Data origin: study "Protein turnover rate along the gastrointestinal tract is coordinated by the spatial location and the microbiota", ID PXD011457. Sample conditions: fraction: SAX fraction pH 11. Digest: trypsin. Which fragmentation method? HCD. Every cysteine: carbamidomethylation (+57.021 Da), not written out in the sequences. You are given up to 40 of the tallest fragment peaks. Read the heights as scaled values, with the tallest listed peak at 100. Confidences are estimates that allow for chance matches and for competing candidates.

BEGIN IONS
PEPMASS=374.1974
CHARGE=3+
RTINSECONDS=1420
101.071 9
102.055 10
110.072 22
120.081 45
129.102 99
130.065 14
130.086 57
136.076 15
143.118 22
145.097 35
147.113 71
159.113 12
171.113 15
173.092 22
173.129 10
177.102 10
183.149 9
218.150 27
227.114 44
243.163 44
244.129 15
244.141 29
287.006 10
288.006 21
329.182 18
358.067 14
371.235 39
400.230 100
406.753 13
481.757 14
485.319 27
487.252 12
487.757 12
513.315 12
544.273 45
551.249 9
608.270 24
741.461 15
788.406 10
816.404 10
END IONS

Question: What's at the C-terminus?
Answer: K, lysine.

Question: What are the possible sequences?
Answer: SRVGLGGM(+15.99)EAK
Match confidence: 99%

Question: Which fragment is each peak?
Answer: E immonium = 102.055 | y1-H2O = 129.102 | y1-NH3 = 130.086 | y1 = 147.113 | y2 = 218.150 | b2-NH3 = 227.114 | b2 = 244.141 | y3-H2O = 329.182 | b4 = 400.230 | a5 = 485.319 | y5-CH4SO = 487.252 | b5 = 513.315 | y6-CH4SO = 544.273 | y5 = 551.249 | y6 = 608.270

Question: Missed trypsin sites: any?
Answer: 1, C-terminal to R2.

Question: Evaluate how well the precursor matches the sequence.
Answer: The error is -0.2 ppm relative to the theoretical m/z of 374.1975.